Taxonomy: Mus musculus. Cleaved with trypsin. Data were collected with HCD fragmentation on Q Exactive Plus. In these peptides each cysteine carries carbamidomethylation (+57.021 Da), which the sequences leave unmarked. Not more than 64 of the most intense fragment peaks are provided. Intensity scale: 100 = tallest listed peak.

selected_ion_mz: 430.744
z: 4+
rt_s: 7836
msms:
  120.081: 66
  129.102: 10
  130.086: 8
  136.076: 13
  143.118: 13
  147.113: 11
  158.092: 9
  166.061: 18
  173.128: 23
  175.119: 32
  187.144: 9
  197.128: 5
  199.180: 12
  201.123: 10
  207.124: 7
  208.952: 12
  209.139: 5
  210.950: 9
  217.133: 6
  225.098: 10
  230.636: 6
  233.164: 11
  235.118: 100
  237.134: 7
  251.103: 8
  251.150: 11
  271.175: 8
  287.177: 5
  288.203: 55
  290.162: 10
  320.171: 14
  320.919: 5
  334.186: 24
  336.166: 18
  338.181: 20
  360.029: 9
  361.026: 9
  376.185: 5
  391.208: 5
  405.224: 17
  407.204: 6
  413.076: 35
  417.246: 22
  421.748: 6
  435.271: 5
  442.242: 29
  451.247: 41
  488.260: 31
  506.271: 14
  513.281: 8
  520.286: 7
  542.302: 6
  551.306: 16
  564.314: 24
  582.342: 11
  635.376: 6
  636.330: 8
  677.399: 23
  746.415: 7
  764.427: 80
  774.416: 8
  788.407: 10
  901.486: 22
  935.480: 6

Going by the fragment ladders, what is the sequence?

For precursor m/z 430.744 and charge 4+: neutral mass 1718.947 Da.

y series read C-terminus first; origin at water plus a proton (19.018):
y1 175.119: +156.101 = R
y2 288.203: +113.084 = L/I
y3 417.246: +129.043 = E
y4 564.314: +147.068 = F
y5 677.399: +113.085 = L/I
y6 764.427: +87.028 = S
y7 901.486: +137.059 = H
What remains between the final y ion and the whole peptide (MH+)? 818.47 = an unread stretch

Start at 1.007 (a proton) and follow the b series from the N-terminus:
b2 235.118: +234.111 = a gap (could be A + Y, or F + S, or H + P, in either order)
b3 334.186: +99.068 = V
b4 405.224: +71.038 = A
b5 506.271: +101.047 = T

The complement of y 901.486 lies 313.20 from b 506.271: an unread stretch

From these steps alone: [gap 234.111]VAT[gap 313.20]HSLFELR. Any L could be I.

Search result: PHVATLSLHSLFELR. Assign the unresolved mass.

234.111 = PH (calculated 234.112)
313.20 = LSL (calculated 313.200)
The whole peptide comes to 1718.947 Da, against 1718.947 measured.

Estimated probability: 0.99
Explained peaks:
ion	m/z
y1	175.119
y2	288.203
y3	417.246
y4	564.314
y5	677.399
y6	764.427
y7	901.486
y7++	451.247
y9++	551.306
b2	235.118
b3	334.186
b4	405.224
b5	506.271
y1-NH3	158.092
y2-NH3	271.175
y6-H2O	746.415
y7-H2O++	442.242
y9-H2O++	542.302
b5-H2O	488.260
b10-H2O++	513.281
a2	207.124
internal LS-CO	173.128
internal LS	201.123
internal HV-CO	209.139
internal HS	225.098
internal HV	237.134
internal LH	251.150
internal SLH-H2O	320.171
internal SLH	338.181
immonium F	120.081